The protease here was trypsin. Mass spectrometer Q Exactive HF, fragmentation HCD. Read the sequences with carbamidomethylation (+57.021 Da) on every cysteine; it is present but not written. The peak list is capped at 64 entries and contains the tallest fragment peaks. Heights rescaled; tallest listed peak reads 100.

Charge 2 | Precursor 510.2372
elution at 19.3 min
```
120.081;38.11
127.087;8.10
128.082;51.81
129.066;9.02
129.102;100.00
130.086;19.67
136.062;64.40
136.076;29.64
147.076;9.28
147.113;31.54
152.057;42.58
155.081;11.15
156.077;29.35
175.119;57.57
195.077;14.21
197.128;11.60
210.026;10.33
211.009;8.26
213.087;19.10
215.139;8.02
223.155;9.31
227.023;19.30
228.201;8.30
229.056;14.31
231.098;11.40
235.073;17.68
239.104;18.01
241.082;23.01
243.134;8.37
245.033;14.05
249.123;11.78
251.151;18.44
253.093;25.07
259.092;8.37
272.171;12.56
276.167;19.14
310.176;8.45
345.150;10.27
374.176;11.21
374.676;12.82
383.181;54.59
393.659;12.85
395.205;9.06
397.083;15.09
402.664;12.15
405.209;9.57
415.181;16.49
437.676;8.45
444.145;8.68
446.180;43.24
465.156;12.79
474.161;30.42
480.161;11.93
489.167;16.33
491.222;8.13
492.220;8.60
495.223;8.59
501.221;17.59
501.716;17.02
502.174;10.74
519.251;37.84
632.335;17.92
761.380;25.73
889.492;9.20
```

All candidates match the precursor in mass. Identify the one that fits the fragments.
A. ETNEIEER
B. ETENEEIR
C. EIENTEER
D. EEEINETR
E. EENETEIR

D. Per candidate, the matched b and y ions number 2 for A, 2 for B, 2 for C, 8 for D and 4 for E.

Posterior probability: 0.99
Labelled peaks: y1+ (175.12), a2+ (231.10), b2-H2O+ (241.08), b2+ (259.09), y2+ (276.17), y3+ (405.21), b4+ (501.22), y4+ (519.25), y5+ (632.34), y6+ (761.38)